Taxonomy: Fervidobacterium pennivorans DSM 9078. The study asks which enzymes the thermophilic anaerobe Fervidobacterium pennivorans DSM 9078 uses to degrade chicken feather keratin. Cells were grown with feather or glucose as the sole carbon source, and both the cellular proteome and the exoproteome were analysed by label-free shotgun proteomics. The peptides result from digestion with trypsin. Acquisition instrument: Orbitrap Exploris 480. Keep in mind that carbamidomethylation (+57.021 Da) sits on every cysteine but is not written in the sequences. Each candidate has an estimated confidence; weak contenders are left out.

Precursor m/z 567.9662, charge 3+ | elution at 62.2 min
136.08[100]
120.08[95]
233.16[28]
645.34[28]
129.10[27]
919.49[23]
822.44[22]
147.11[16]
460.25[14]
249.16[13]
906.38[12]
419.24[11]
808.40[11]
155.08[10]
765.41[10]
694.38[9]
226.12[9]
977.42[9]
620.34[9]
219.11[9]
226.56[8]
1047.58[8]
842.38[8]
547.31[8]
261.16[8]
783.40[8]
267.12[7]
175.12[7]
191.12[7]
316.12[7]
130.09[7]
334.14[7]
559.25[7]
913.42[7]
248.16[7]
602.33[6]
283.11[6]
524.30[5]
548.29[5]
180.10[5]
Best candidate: KYLQSYPGAFADLTK
How sure: very strong
Mods: none
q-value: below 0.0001
Protein match: ABC-type sugar transport system, periplasmic component (Ferpe_1216, H9UCR1)
Protein positions: 96-110
Neutral mass: 1700.877 Da
Peptide ends: one end was not made by the enzyme
Explained peaks: y1+ = 147.11, y2+ = 248.16, y5+ = 547.31, y6+ = 694.38, y7+ = 765.41, y8+ = 822.44, y9+ = 919.49, y9++ = 460.25, b5+ = 620.34, b6+ = 783.40, y1-H2O+ = 129.10, y1-NH3+ = 130.09, b5-H2O+ = 602.33, internal PG = 155.08, internal AF-CO = 191.12, internal AF = 219.11, internal PGA = 226.12, internal FAD = 334.14, immonium F = 120.08, immonium Y = 136.08